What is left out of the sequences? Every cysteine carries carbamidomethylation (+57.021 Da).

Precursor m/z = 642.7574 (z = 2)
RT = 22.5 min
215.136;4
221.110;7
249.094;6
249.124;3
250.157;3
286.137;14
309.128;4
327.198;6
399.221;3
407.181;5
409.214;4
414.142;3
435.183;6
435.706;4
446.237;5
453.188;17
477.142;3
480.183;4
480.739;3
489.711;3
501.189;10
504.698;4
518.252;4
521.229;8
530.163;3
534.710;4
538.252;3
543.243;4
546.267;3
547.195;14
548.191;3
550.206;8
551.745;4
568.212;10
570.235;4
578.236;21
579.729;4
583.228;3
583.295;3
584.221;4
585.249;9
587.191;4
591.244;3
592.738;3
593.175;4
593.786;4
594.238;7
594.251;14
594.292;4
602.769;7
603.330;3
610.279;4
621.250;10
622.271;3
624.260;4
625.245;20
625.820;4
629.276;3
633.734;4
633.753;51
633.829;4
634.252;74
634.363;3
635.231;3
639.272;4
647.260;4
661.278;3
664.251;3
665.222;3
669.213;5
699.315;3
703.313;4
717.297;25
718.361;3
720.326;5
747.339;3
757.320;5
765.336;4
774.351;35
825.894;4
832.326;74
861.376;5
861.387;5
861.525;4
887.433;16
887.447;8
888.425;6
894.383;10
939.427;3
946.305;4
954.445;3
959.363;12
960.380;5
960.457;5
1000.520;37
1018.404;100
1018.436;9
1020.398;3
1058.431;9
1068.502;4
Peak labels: 414.142: int(AVY[Phospho]) | 435.183: b3-18 | 453.188: b3 | 501.189: y7-17(2+) | 530.163: y3-17 | 547.195: y3 | 550.206: b4-18 | 568.212: b4 | 578.236: y8(2+) | 621.250: b5-18 | 633.753: precursor-18(2+) | 634.252: precursor-17(2+) | 717.297: y5 | 832.326: y6 | 1018.404: y7
Best match: EHWDAVY[Phospho]ER (confidence 99%)
Modifications: phosphorylation on Y7; Share of listed intensity explained: 47%; Backbone bonds with an ion: 5 of 8; Protein match: EEF1A lysine methyltransferase 2 (EEF1AKMT2, Q5JPI9); Location: 36-44; Stretches of unproven order: A5-V6, Y7-R9

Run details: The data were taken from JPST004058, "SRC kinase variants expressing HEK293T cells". Source organism: Homo sapiens. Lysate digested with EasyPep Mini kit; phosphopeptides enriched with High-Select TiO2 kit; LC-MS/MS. Recorded for this sample: strain: HEK293T; material: cell lysate; extract: TiO2 phosphopeptide enrichment. Proteolysis was carried out with trypsin.